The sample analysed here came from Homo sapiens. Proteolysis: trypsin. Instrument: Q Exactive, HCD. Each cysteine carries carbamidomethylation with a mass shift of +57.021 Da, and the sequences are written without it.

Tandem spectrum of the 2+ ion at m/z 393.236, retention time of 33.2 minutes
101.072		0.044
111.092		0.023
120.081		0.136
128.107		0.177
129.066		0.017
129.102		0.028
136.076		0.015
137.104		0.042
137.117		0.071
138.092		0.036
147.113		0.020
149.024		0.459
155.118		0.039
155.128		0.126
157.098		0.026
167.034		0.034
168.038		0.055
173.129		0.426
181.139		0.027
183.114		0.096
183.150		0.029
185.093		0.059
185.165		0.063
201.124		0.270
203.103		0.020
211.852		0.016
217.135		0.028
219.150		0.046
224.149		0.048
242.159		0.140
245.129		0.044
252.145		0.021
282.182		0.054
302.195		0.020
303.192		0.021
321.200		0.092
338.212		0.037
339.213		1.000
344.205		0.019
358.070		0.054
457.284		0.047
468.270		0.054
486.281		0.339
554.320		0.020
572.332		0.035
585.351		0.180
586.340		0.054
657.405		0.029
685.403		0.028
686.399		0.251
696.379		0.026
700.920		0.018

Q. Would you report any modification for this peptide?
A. Yes, the peptide has a heavy SILAC label on K7.

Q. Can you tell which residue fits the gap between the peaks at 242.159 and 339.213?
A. The residue mass of proline (P) is 97.053, which matches the gap of 97.054.

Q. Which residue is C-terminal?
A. That is lysine (K).

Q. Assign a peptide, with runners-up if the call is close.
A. {"VTVFPSK[+8.0142]": 0.99}

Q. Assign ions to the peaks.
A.
imm(F) 120.081
y1-18 137.117
y1 155.128
int PS-28 157.098
a2 173.129
b2-18 183.114
int PS 185.093
b2 201.124
int FP-28 217.135
y2-18 224.149
y2 242.159
int FP 245.129
b3-18 282.182
y3-18 321.200
y3 339.213
y4-18 468.270
y4 486.281
y5 585.351
y6 686.399

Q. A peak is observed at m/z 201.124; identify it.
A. Ion b2 is the peak at m/z 201.124: the first 2 residues (VT), charge 1+.

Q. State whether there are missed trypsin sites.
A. None.

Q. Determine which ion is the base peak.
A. That's y3 at m/z 339.213, in other words the last 3 residues (PSK), charge 1+.

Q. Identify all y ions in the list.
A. y1, y2, y3, y4, y5 and y6.